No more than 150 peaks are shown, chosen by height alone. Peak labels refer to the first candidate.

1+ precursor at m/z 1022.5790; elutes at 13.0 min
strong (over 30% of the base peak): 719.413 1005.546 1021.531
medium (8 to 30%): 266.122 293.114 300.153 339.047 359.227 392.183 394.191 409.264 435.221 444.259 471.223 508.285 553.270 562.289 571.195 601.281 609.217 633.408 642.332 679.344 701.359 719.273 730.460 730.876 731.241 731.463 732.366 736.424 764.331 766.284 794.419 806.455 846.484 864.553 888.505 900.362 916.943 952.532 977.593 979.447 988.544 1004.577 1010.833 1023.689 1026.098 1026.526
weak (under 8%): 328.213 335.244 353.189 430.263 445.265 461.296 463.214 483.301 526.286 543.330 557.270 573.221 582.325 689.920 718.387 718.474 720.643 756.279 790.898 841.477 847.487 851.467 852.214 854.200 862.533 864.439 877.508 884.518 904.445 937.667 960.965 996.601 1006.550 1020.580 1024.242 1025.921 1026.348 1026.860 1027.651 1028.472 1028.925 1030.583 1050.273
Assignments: 293.114 b(2); 300.153 internal EVA; 392.183 b(3); 444.259 y(4)-NH3; 445.265 y(4)-NH3 isotope; 543.330 y(5)-NH3; 562.289 b(5); 701.359 b(6)-NH3; 718.387 b(6); 730.460 y(7); 731.463 y(7) isotope; 846.484 b(7); 847.487 b(7) isotope; 1005.546 p-NH3; 1006.550 p-NH3 isotope
Proposed sequence: YEVAVRKSA (confident)
Modifications: none | Formula: C45H75N13O14 | Cleavages seen: 5 of 8 | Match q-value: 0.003 | Source protein: Peroxisomal acyl-coenzyme A oxidase 1 (ACOX1, Q15067) | Position in protein: 60-68 | Protein's organism: Homo sapiens | Precursor neutral mass: 1021.572 Da | Order not shown by the fragments: Y1-E2, A4-V5, S8-A9

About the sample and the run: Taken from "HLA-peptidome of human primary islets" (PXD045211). The specimen is from Homo sapiens. Sample details: material: pancreatic islets; clinical group: non-diabetic donor; treatment: none (untreated); extract: HLA class I-bound peptides (W6/32 immunoprecipitation). Digestion: none; peptides measured without protease treatment. Measured on timsTOF SCP.